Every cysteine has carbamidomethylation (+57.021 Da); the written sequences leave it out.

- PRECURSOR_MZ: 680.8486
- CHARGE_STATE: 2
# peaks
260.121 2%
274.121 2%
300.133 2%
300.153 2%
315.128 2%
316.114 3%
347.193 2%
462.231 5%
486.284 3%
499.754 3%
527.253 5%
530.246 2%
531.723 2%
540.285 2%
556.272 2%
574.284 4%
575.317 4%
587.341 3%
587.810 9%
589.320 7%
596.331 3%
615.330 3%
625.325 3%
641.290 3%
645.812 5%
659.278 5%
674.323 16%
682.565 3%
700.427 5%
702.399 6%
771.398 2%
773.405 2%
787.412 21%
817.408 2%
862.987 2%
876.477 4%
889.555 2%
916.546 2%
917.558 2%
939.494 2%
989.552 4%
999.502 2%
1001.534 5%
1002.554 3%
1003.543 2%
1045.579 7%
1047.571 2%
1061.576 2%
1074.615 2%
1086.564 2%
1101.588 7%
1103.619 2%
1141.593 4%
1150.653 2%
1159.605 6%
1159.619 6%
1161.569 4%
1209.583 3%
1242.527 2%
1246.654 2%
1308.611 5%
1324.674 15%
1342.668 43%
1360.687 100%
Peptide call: NSGTK[+86.0368]LFNISGH
Conf.: probable
Mods: hydroxyisobutyrylation on K5
Molecular formula: C59H93N17O20
Monoisotopic mass: 1359.6783 Da
Explained intensity: 44%
Cleavages seen: 7 of 11
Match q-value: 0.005
Source protein: NADH dehydrogenase [ubiquinone] flavoprotein 1, mitochondrial (Ndufv1, Q91YT0)
Protein's organism: Mus musculus
Measured neutral mass: 1359.683 Da
Termini: one end was not made by the enzyme
Ions assigned: y3 (300.133), y5 (527.253), b5-H2O (556.272), b5 (574.284), y6 (674.323), y7 (787.412), b7-NH3 (817.408), y8 (1001.534), b9 (1061.576), y10-H2O (1141.593), y10 (1159.605), y11 (1246.654), p (1360.687)

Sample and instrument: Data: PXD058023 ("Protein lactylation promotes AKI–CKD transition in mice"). The biological material was derived from Mus musculus. Proteins were cut into peptides with trypsin. Data were collected on timsTOF Pro. Peaks come from MaxQuant's processed lists, in which most multiply charged fragments are given as 1+.